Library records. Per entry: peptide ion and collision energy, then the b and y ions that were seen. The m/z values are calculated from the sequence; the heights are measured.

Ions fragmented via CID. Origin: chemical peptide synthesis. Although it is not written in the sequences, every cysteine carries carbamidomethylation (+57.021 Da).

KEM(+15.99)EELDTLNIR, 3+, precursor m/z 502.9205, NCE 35
496.716 100.0 b8++,
402.246 83.7 y3+,
663.265 62.5 b5+,
553.258 45.0 b9++,
776.349 31.2 b6+,
446.192 26.2 b7++,
515.330 26.2 y4+,
388.678 25.0 b6++,
616.378 23.8 y5+,
308.692 18.8 y5++,
731.405 16.2 y6+,
332.136 13.7 b5++,
366.206 13.7 y6++,
487.269 13.7 y8++,
288.203 11.2 y2+,
891.376 11.2 b7+,
534.223 10.0 b4+,
610.279 10.0 b10++,
258.145 6.2 b2+,
405.180 6.2 b3+,
175.119 5.0 y1+,
422.748 5.0 y7++,
666.821 5.0 b11++,
992.424 5.0 b8+,
201.627 3.8 y3++,
625.308 2.5 y10++,
689.830 2.5 y11++,
551.791 1.2 y9++

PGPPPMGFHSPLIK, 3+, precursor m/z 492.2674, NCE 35
660.860 100.0 y12++,
689.371 90.4 y13++,
612.334 44.2 y11++,
608.303 15.4 b12++,
664.845 15.4 b13++,
563.807 11.5 y10++,
347.716 9.6 y6++,
459.718 9.6 b9++,
557.366 9.6 y5+,
634.302 7.7 b7+,
694.425 7.7 y6+,
155.081 5.8 b2+,
349.187 5.8 b4+,
449.761 5.8 y8++,
421.250 3.8 y7++,
446.240 3.8 b5+,
470.334 3.8 y4+,
781.370 3.8 b8+,
577.280 1.9 b6+,
898.515 1.9 y8+

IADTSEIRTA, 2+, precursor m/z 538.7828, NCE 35
892.437 100.0 y8+,
676.362 60.0 y6+,
460.288 47.0 y4+,
347.204 42.0 y3+,
589.330 42.0 y5+,
494.259 40.0 b9++,
777.410 32.0 y7+,
886.463 31.0 b8+,
401.203 26.0 b4+,
617.278 23.0 b6+,
185.128 20.0 b2+,
730.362 19.0 b7+,
963.474 17.0 y9+,
300.155 16.0 b3+,
443.735 16.0 b8++,
488.235 12.0 b5+,
191.103 10.0 y2+,
446.722 6.0 y8++,
482.241 1.0 y9++

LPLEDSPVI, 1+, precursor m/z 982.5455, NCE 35
851.451 100.0 b8+,
655.330 69.0 b6+,
568.298 38.0 b5+,
869.461 24.0 y8+,
453.271 17.0 b4+,
752.383 8.0 b7+,
328.223 6.0 y3+,
415.255 6.0 y4+,
772.409 5.0 y7+,
324.228 3.0 b3+,
659.325 3.0 y6+,
530.282 1.0 y5+

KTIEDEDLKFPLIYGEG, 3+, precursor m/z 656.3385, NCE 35
771.924 100.0 b13++,
853.456 71.0 b14++,
881.967 26.0 b15++,
425.167 14.0 y4+,
715.382 9.0 b12++,
536.780 6.0 b9++,
610.314 6.0 b10++,
944.457 5.0 b8+,
716.346 4.0 b6+,
895.456 4.0 y8+,
262.103 3.0 y3+,
538.251 3.0 y5+,
946.488 3.0 b16++,
748.388 2.0 y7+,
831.373 1.0 b7+

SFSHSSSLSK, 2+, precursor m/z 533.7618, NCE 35
417.193 100.0 b8++,
373.196 60.0 y7++,
832.416 60.0 y8+,
608.325 56.0 y6+,
745.384 29.0 y7+,
833.379 28.0 b8+,
521.293 17.0 y5+,
490.246 16.0 y9++,
235.108 14.0 b2+,
459.199 12.0 b4+,
920.411 12.0 b9+,
234.145 11.0 y2+,
546.231 8.0 b5+,
434.261 7.0 y4+,
322.140 5.0 b3+,
304.666 4.0 y6++,
460.709 4.0 b9++,
347.229 3.0 y3+,
633.263 3.0 b6+,
720.295 3.0 b7+,
261.150 2.0 y5++,
360.651 1.0 b7++

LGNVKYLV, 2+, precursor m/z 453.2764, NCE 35
788.466 100.0 b7+,
522.329 31.0 y4+,
735.440 27.0 y6+,
394.234 23.0 y3+,
384.224 22.0 b4+,
675.382 16.0 b6+,
792.461 16.0 y7+,
621.397 14.0 y5+,
368.224 11.0 y6++,
171.113 10.0 b2+,
285.156 10.0 b3+,
231.170 6.0 y2+,
512.319 5.0 b5+,
338.195 2.0 b6++,
396.734 1.0 y7++

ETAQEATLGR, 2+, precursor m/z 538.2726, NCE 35
446.272 100.0 y4+,
517.309 87.0 y5+,
646.352 78.0 y6+,
345.224 61.0 y3+,
232.140 60.0 y2+,
845.448 21.0 y8+,
387.709 16.0 y7++,
423.227 16.0 y8++,
774.410 14.0 y7+,
630.273 9.0 b6+,
559.236 6.0 b5+,
844.405 6.0 b8+,
175.119 5.0 y1+,
430.193 5.0 b4+,
231.098 4.0 b2+,
731.321 4.0 b7+,
302.135 3.0 b3+,
473.751 2.0 y9++,
901.426 2.0 b9+

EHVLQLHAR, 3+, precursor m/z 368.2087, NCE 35
418.759 100.0 y7++,
248.653 75.0 y4++,
383.215 25.0 y3+

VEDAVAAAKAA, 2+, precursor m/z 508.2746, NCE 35
463.751 100.0 b10++,
502.298 53.3 y6+,
855.457 40.0 b9+,
428.232 35.5 b9++,
787.431 35.5 y9+,
727.362 34.4 b8+,
415.182 32.2 b4+,
431.261 30.0 y5+,
458.740 25.6 y10++,
360.224 22.2 y4+,
585.288 21.1 b6+,
656.325 21.1 b7+,
289.187 16.7 y3+,
229.118 15.6 b2+,
601.367 14.4 y7+,
926.494 11.1 b10+,
344.145 10.0 b3+,
161.092 8.9 y2+,
394.219 8.9 y9++,
672.404 7.8 y8+,
514.251 4.4 b5+,
301.187 1.1 y7++,
916.473 1.1 y10+

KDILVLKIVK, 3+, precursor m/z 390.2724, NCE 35
520.858 100.0 y9++,
487.360 22.9 y4+,
359.265 20.0 y3+,
463.344 17.1 y8++,
511.852 17.1 b9++,
470.297 14.3 b4+,
569.366 11.4 b5+,
600.444 11.4 y5+,
300.726 8.6 y5++,
341.729 8.6 b6++,
406.802 8.6 y7++,
147.113 5.7 y1+,
244.129 5.7 b2+,
462.318 5.7 b8++,
682.450 5.7 b6+,
812.597 5.7 y7+,
350.260 2.9 y6++,
699.513 2.9 y6+

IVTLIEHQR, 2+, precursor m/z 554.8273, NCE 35
448.751 100.0 y7++,
896.495 56.0 y7+,
682.363 54.0 y5+,
569.279 44.0 y4+,
440.236 32.0 y3+,
498.285 22.0 y8++,
427.292 17.0 b4+,
795.447 17.0 y6+,
303.178 15.0 y2+,
314.207 15.0 b3+,
213.160 13.0 b2+,
806.477 13.0 b7+,
540.376 10.0 b5+,
341.685 8.0 y5++,
398.227 6.0 y6++,
934.536 6.0 b8+,
669.418 5.0 b6+,
175.119 4.0 y1+,
403.742 1.0 b7++

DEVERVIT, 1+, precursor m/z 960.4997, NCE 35
845.473 100.0 y7+,
841.441 62.0 b7+,
716.430 35.0 y6+,
629.289 21.0 b5+,
488.319 16.0 y4+,
728.357 16.0 b6+,
473.188 3.0 b4+,
344.145 2.0 b3+,
617.362 2.0 y5+